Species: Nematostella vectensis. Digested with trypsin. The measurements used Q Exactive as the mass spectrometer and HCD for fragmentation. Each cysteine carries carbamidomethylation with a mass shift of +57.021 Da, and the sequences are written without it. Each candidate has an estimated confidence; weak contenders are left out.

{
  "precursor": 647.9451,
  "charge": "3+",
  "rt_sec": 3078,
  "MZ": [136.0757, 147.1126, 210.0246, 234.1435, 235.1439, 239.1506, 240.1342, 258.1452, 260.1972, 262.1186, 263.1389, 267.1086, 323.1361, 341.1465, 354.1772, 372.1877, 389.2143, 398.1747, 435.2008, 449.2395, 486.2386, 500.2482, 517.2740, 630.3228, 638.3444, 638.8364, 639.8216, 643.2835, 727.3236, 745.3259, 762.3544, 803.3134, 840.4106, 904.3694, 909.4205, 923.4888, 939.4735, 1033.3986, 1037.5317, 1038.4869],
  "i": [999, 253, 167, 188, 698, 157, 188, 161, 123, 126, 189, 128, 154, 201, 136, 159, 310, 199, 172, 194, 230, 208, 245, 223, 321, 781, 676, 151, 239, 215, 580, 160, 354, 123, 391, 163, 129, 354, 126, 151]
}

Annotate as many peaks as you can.
y1: 147.1126
y3: 389.2143
y4: 517.2740
y6: 762.3544
y7: 909.4205
b2: 263.1389
b5: 643.2835
b6: 803.3134
b7: 904.3694
b8: 1033.3986
y2-NH3: 258.1452
y3-NH3: 372.1877
y4-NH3: 500.2482
y6-NH3: 745.3259
a2: 235.1439
internal FN: 262.1186
internal EH: 267.1086
imm Y: 136.0757

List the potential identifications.
YVEHNCTEFNMQNQK (confidence 99%)

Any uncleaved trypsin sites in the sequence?
None present.

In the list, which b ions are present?
b2, b5, b6, b7 and b8.

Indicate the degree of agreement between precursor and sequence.
The error is -0.5 ppm relative to the theoretical m/z of 647.9455.